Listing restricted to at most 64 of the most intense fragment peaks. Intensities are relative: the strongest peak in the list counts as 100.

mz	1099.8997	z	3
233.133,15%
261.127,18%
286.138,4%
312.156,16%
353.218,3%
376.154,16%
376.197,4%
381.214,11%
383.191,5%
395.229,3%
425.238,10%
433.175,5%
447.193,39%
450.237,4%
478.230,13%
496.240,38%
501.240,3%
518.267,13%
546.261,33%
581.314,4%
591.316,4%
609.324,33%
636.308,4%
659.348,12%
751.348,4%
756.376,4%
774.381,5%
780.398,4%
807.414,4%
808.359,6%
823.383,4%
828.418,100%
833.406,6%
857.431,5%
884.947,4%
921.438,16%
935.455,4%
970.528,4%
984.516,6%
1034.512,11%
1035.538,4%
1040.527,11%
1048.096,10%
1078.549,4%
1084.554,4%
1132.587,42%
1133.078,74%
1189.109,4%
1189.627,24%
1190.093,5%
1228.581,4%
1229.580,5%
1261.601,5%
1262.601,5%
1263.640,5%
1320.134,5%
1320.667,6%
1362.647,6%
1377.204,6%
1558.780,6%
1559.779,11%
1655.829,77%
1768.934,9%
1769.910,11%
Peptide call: M(+15.99)LDAVIDFLPSPVDIPPVTGELENGEKTER
Estimated probability: 0.99
Elemental formula: C145H233N35O50S
Error: +8.7 ppm
Intensity explained: 69%
Bonds covered: 15 of 29
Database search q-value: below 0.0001
Protein: Elongation factor G (fusA, A0A0J5VT33)
Location: 278-307
Identified fragments:
y15 2+: 828.42
y15: 1655.83
y21 2+: 1132.59
b4: 447.19
internal PSPVD: 496.24
b5: 546.26
internal PSPVDI: 609.32
b2: 261.13
b8: 921.44
b3-CH4SO: 312.16
b3: 376.15
a2: 233.13
a5: 518.27
b6: 659.35
internal PSPV: 381.21
y19 2+: 1040.53
b9: 1034.51
internal PVDI: 425.24
y16: 1768.93
y12: 1362.65
y14: 1558.78
y7: 833.41
b4-CH4SO: 383.19
y11 M+1: 1262.60
b7: 774.38
y11: 1261.60
y16 2+: 884.95
y22 2+: 1189.11
b9-CH4SO: 970.53
internal DAV: 286.14
internal LPSP: 395.23

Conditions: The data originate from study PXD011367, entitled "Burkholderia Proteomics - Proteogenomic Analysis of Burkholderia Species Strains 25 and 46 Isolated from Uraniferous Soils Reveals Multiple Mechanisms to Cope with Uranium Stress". Sample from Burkholderia sp. H5.7(2011). Sample conditions: strain: SRS-46; genome: SAMN08567954; material: cells; treatment: untreated (no uranium); dose: 0 µM uranium; time: 1 day; medium: 4 M medium with 0.04% yeast extract. The proteins had been digested by trypsin. The peptides were measured on Q Exactive.